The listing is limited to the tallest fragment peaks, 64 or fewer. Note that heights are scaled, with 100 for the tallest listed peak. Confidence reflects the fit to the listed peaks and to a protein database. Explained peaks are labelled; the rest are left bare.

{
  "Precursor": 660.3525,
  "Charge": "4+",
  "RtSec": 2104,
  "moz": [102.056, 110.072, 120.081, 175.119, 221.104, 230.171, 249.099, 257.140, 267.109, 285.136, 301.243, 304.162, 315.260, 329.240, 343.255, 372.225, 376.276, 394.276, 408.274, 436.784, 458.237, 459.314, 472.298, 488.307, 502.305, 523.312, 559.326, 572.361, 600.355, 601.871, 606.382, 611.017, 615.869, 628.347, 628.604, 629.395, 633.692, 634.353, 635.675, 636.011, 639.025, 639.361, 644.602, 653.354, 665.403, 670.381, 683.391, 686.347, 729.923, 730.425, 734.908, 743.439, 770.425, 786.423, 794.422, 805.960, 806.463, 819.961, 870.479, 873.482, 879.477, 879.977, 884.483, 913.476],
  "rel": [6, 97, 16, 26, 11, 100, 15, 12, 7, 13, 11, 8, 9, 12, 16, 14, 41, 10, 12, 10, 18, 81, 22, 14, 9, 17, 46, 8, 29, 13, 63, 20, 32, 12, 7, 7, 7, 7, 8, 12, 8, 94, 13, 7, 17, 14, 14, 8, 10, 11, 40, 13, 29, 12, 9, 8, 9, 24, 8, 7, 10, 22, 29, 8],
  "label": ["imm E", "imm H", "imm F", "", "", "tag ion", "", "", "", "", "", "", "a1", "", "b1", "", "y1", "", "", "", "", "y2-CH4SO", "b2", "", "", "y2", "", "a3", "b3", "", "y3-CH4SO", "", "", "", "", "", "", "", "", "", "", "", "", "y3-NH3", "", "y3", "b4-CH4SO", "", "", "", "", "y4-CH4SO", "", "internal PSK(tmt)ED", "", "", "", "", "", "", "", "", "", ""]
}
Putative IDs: {"(tmt)-LEQM(ox)PSK(tmt)EDAVEHFM(ox)K(tmt)": "90%"}
Modifications: a TMT 6/10/11-plex tag on the N-terminus, oxidation on M4, a TMT 6/10/11-plex tag on K7, oxidation on M15 and a TMT 6/10/11-plex tag on K16
Elemental formula: C107[13C]12H191N24[15N]3O35S2
Calculated monoisotopic mass: 2637.3751 Da
Precursor mass error: +2.2 ppm
Matched intensity: 43%
Bond coverage: 6 of 15
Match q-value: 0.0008
Source protein: Poly [ADP-ribose] polymerase (Parp1, Q921K2)
Location: 601-616
Taxon: Mus musculus
Measured neutral mass: 2637.381 Da
Order not fixed by the main ion series: M4-H13

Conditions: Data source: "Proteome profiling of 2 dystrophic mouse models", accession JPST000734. The sample was sourced from Mus musculus. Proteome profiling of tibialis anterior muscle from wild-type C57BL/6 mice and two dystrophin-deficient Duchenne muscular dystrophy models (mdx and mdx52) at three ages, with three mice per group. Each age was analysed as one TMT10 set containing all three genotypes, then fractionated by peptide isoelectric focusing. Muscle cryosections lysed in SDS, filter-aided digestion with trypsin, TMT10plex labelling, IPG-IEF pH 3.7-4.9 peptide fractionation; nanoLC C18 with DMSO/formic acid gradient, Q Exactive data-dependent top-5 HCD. The sample: strain: C57BL/6 background; material: tibialis anterior muscle; health: mixed: healthy and Duchenne muscular dystrophy models; time: 80 weeks of age; multiplexed genotypes: wild type, mdx, mdx52 (3 mice each); fraction: IEF fraction 72. The digest was prepared with trypsin. Mass spectrometer Q Exactive, fragmentation HCD.